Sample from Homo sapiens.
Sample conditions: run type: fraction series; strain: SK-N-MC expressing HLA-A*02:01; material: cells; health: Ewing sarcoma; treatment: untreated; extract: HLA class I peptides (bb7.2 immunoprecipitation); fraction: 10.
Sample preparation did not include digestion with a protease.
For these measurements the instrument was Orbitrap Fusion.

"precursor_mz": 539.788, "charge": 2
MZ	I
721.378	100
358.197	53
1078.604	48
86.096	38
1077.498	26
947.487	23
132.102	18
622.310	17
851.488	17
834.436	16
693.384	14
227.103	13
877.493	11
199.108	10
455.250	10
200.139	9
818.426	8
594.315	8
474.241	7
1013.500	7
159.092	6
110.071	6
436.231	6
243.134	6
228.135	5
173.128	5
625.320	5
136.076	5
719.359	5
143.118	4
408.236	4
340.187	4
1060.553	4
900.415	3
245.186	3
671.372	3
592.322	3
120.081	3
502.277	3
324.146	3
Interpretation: GLQHWVPEL - confident
Elemental formula: C51H75N13O13; Calculated mass: 1077.5607 Da; Intensity explained: 61%; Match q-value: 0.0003; Source protein: Lactadherin (MFGE8, Q08431); Residues: 97-105; Precursor neutral mass: 1077.561 Da; Stretches of unproven order: G1-H4
Fragment assignments:
mz,ion
86.096,L/I immonium
110.071,H immonium
132.102,y1
143.118,a2
159.092,W immonium
199.108,PE-CO internal
227.103,PE internal
243.134,y2-H2O
324.146,HW internal
340.187,y3-H2O
358.197,y3
408.236,a4
436.231,b4
474.241,b8^2
502.277,y8-H2O^2
594.315,a5
622.310,b5
693.384,a6
721.378,b6
818.426,b7